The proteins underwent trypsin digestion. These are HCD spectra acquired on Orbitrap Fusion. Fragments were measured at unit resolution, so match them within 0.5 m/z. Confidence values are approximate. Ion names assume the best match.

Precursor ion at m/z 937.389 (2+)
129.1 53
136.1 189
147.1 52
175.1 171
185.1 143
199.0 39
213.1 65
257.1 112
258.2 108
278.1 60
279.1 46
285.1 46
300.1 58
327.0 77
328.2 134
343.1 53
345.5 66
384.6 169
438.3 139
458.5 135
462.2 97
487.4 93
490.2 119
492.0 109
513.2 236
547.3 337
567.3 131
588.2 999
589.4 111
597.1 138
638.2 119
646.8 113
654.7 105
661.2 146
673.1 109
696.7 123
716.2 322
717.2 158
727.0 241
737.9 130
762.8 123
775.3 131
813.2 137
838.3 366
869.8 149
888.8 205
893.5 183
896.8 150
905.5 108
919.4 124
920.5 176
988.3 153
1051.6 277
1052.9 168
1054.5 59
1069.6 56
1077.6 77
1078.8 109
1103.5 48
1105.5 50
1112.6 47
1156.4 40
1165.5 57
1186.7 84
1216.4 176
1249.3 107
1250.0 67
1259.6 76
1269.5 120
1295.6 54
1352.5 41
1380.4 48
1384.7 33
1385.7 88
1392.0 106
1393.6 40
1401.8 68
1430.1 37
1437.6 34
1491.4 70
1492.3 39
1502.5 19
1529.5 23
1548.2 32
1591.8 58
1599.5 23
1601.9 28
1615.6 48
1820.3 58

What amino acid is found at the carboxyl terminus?
K, lysine.

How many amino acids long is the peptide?
Number of residues: 16.

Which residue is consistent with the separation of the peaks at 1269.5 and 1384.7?
Observed difference: 115.2. Matching residue: aspartate (D). Residue mass: 115.0.

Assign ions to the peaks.
147.1 is y1, 438.3 is y3, 638.2 is y5, 1269.5 is y11, 1384.7 is y12, 213.1 is b2, 327.0 is b3, 490.2 is b4, 1599.5 is b14, 129.1 is y1-H2O, 257.1 is y2-H2O, 920.5 is y8-H2O, 1529.5 is y13-H2O, 588.2 is b5-NH3, 716.2 is b6-H2O, 919.4 is b8-NH3, 1103.5 is b10-H2O, 185.1 is a2, 462.2 is a4, 136.1 is Y immonium, 589.4 is b5-NH3 iso1

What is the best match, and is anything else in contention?
DPNYDESDQGDTVYQK (0.99)

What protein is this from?
Programmed cell death protein 4 (MGC69154, A0A8J1LID9), residues 157 to 172 (other genes whose proteins hold it: 2).

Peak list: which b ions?
b2, b3, b4 and b14.

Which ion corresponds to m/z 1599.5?
Peak m/z 1599.5 -> b14: the first 14 residues (DPNYDESDQGDTVY), charge 1+.

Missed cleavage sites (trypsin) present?
No, none.